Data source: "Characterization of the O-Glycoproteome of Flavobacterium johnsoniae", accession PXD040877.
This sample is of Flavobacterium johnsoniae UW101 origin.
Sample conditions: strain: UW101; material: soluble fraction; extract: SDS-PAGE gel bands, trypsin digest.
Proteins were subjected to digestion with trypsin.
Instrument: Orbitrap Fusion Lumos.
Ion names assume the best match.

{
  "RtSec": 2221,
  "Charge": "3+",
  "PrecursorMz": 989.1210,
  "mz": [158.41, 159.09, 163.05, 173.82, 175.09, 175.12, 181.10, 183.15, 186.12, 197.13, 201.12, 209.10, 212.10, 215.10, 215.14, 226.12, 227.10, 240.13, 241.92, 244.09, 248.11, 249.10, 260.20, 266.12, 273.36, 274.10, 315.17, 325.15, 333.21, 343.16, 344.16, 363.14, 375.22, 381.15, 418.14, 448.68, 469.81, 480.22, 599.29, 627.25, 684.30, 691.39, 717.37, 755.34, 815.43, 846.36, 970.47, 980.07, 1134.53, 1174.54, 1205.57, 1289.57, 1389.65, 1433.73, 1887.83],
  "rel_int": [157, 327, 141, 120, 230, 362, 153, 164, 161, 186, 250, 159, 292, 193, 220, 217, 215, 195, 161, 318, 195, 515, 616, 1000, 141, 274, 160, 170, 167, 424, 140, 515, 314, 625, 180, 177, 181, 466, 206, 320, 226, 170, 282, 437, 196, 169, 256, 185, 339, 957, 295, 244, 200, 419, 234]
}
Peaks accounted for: 260.20 (y2 +IK) | 375.22 (y3 +D) | 1433.73 (y11) | 717.37 (y11²⁺) | 266.12 (b2 +HQ) | 381.15 (b3 +D) | 480.22 (b4 +V) | 684.30 (b6 +FG) | 755.34 (b7 +A) | 248.11 (b2-H2O) | 249.10 (b2-NH3) | 363.14 (b3-H2O) | 343.16 (int. QDV) | 627.25 (int. PNNWD) | 159.09 (immonium W)
Peptide: HQDVFGAAGSM(+15.99)SGGVDFRPFPNNWDIK
ID confidence: probable
Alternative assignments: none found
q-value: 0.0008
From protein: Candidate esterase Carbohydrate esterase family 1 (Fjoh_4810, A5FAG7)
Position in protein: 153-179
Organism: Flavobacterium johnsoniae
Measured neutral mass: 2964.341 Da